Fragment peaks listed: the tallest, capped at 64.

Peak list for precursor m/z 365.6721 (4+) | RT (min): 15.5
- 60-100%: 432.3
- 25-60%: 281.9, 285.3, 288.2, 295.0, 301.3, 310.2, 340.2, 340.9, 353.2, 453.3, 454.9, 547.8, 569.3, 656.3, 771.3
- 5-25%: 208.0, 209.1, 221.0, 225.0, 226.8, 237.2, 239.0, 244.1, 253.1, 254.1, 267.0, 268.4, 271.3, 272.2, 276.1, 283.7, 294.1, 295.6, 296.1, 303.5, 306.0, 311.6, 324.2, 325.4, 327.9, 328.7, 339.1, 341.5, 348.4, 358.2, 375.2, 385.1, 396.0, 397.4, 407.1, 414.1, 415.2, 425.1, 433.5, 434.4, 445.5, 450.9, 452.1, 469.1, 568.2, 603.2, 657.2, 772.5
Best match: VHEGEHDSHGSIR (very strong, 99%)
Mass error: -0.5 ppm | Backbone bonds with an ion: 9 of 12 | Precursor neutral mass: 1458.659 Da | Specificity: one end was not made by the enzyme | Residues whose order the peaks leave open: V1-H2, G4-E5, I12-R13
What each peak is: 209.1 a2 | 237.2 b2 | 285.3 y5^2+ | 288.2 y2 | 328.7 y6^2+ | 358.2 y3-NH3 | 375.2 y3 | 415.2 y4-NH3 | 432.3 y4 | 433.5 y4 iso1 | 454.9 y8^2+ | 547.8 y10^2+ | 569.3 y5 | 656.3 y6 | 657.2 y6 iso1 | 771.3 y7 | 772.5 y7 iso1

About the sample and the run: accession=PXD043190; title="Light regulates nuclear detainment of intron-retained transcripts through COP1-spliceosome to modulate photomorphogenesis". The sample analysed here came from Arabidopsis thaliana. Protein cleavage by trypsin. Setup: Orbitrap Fusion, HCD. Fragments were measured at unit resolution, so match them within 0.5 m/z.